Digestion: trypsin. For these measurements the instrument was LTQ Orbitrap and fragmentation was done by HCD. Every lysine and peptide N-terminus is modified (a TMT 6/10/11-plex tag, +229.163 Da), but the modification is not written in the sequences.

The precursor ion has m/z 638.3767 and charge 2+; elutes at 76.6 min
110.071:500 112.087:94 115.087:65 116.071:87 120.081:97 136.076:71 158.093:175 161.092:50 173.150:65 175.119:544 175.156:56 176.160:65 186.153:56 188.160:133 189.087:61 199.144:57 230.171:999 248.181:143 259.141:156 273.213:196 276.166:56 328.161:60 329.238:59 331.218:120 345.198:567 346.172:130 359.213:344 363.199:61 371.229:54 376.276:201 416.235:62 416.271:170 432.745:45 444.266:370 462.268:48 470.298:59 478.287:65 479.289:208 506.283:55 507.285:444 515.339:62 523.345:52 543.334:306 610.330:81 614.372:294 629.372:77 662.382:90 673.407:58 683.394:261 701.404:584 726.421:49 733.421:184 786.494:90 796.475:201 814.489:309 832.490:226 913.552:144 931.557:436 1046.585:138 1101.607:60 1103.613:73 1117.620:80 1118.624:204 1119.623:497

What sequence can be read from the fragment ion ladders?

Since the precursor at m/z 638.3767 has charge 2+, its neutral mass is 1274.739 Da.

The y ladder begins at 19.018 (water plus a proton) and is read from the C-terminus:
y1 175.119: +156.101 = R
y2 276.166: +101.047 = T
y3 363.199: +87.033 = S
y4 462.268: +99.069 = V
y6 662.382: +200.114 = a gap that could be L/I + S, or T + V
y7 733.421: +71.039 = A
y8 832.490: +99.069 = V
y9 931.557: +99.067 = V
Final y -> MH+: 344.19 = D with the terminal +229.16

b series, reading in from the N-terminus, initial value a proton (1.007):
b1 345.198: +344.191 = D with the terminal +229.16
b2 444.266: +99.068 = V
b3 543.334: +99.068 = V
b4 614.372: +71.038 = A
b5 701.404: +87.032 = S
b6 814.489: +113.085 = L/I
b7 913.552: +99.063 = V
Beyond the last b ion, up to the whole peptide (MH+, less water): 344.18 = an unresolved gap

The peptide matched here is DVVASLVSTR; its mass is calculated as 1274.740 Da. Note that the steps do not separate L from I.

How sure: secure
Fragment assignments: 175.119 y1, 276.166 y2, 363.199 y3, 462.268 y4, 662.382 y6, 733.421 y7, 832.490 y8, 931.557 y9, 345.198 b1, 444.266 b2, 543.334 b3, 614.372 b4, 701.404 b5, 814.489 b6, 913.552 b7, 158.093 y1-NH3, 259.141 y2-NH3, 346.172 y3-NH3, 683.394 b5-H2O, 796.475 b6-H2O, 416.271 a2, 515.339 a3, 673.407 a5, 786.494 a6, 629.372 parent-H2O^2, 161.092 ST-CO internal, 189.087 ST internal, 199.144 VV internal, 371.229 VASL internal, 112.087 imm. R-NH3, 230.171 tag ion